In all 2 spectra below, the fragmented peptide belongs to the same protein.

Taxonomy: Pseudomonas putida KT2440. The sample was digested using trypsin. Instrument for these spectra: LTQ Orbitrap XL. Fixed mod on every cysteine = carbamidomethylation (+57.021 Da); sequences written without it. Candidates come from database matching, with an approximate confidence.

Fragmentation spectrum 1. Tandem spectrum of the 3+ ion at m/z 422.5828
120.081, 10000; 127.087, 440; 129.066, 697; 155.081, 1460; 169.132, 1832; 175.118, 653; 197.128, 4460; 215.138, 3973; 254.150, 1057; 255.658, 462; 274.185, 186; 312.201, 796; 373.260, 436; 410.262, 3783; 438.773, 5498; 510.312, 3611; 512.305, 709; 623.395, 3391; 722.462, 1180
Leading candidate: EIFGPVLHVVR
Conf.: almost certain, 99%
Fragment assignments: {"y(1)": 175.118, "y(2)": 274.185, "y(4)": 510.312, "y(4)^2": 255.658, "y(5)": 623.395, "y(5)^2": 312.201, "y(6)": 722.462, "y(7)^2": 410.262, "y(8)^2": 438.773, "y(9)^2": 512.305, "a(2)": 215.138, "GP-CO internal": 127.087, "GP internal": 155.081, "PV-CO internal": 169.132, "PV internal": 197.128, "GPV internal": 254.150, "immonium F": 120.081}

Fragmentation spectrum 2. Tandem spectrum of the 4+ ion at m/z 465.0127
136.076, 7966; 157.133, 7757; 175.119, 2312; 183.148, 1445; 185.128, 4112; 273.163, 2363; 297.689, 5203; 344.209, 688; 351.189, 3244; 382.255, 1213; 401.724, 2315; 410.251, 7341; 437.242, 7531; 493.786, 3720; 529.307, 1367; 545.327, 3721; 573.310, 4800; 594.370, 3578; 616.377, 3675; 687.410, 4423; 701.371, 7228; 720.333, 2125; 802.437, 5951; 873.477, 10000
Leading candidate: GRPVYQVAIADAAEIKR
Conf.: almost certain, 99%
Fragment assignments: {"y(1)": 175.119, "y(5)": 616.377, "y(6)": 687.410, "y(6)^2": 344.209, "y(7)": 802.437, "y(7)^2": 401.724, "y(8)": 873.477, "y(8)^2": 437.242, "y(9)^2": 493.786, "y(10)^2": 529.307, "b(4)": 410.251, "b(5)": 573.310, "b(6)": 701.371, "b(6)^2": 351.189, "a(4)": 382.255, "AI-CO internal": 157.133, "AI internal": 185.128, "immonium Y": 136.076}

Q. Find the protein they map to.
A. Bifunctional protein PutA (putA, Q88D80).

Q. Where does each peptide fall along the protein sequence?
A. GRPVYQVAIADAAEIKR (977-993), EIFGPVLHVVR (1013-1023).

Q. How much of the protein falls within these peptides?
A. Residues covered: 28; residues in the protein: 1317; coverage: 2%.